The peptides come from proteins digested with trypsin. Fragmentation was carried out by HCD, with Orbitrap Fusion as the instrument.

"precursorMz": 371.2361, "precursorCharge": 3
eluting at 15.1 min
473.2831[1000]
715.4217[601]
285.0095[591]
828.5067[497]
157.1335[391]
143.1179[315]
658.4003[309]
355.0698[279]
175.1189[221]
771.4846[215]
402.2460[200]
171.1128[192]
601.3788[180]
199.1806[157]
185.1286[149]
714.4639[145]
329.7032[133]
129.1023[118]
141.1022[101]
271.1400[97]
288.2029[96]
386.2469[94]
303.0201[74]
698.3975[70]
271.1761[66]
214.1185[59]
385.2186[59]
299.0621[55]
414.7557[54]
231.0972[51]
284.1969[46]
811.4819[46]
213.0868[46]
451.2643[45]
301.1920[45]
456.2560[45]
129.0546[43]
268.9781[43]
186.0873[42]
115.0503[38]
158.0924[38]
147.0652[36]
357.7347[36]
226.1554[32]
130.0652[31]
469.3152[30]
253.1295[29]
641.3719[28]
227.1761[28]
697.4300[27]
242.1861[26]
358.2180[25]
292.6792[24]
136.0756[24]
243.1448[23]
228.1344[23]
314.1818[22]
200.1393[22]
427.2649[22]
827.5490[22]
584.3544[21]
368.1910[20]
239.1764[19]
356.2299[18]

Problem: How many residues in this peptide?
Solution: Residue count: 9.

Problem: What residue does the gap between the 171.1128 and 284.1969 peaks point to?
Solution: The difference is 113.0841, which corresponds to leucine or isoleucine (L/I), residue mass 113.0841.

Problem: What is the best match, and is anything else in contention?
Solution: VAILK[GG]ANLR (prob. 99%)

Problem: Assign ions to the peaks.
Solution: 175.12 is y1, 288.20 is y2, 402.25 is y3, 473.28 is y4, 715.42 is y5, 358.22 is y5(2+), 828.51 is y6, 414.76 is y6(2+), 171.11 is b2, 284.20 is b3, 158.09 is y1-17, 271.18 is y2-17, 385.22 is y3-17, 456.26 is y4-17, 698.40 is y5-17, 811.48 is y6-17, 143.12 is a2, 157.13 is int AI-28, 185.13 is int AI, 186.09 is int AN, 199.18 is int IL-28, 200.14 is int NL-28, 227.18 is int IL, 228.13 is int NL, 314.18 is int K[GG]A, 356.23 is int LK[GG], 427.26 is int LK[GG]A, 469.32 is int ILK[GG]